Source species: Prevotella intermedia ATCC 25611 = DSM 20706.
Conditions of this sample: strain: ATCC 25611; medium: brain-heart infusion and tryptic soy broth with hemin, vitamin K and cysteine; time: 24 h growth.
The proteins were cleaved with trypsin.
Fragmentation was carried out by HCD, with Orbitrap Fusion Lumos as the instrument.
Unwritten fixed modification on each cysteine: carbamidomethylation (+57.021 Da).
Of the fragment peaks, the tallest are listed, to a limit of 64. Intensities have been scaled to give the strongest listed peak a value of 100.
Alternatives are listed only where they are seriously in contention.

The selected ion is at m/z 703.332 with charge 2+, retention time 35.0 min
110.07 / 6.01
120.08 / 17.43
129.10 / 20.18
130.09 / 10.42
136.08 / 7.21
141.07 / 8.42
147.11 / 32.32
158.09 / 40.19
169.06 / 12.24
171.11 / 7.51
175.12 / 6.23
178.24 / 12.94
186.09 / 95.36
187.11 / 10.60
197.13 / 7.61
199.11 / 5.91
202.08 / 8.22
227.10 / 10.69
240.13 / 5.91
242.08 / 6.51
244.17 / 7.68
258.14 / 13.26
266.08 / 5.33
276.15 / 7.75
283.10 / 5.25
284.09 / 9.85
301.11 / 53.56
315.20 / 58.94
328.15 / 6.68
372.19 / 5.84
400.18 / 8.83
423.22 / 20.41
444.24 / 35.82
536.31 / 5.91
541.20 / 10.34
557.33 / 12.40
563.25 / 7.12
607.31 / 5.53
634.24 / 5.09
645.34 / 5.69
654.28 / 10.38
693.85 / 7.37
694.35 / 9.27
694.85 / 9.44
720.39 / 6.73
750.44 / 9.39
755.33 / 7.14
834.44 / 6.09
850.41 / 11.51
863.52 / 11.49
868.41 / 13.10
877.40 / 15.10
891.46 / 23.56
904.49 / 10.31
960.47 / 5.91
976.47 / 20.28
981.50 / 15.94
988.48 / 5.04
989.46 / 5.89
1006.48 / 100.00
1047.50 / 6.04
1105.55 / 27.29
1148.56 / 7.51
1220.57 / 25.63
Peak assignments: nothing assigned
Proposed sequence: no confident match
Precursor neutral mass: 1404.649 Da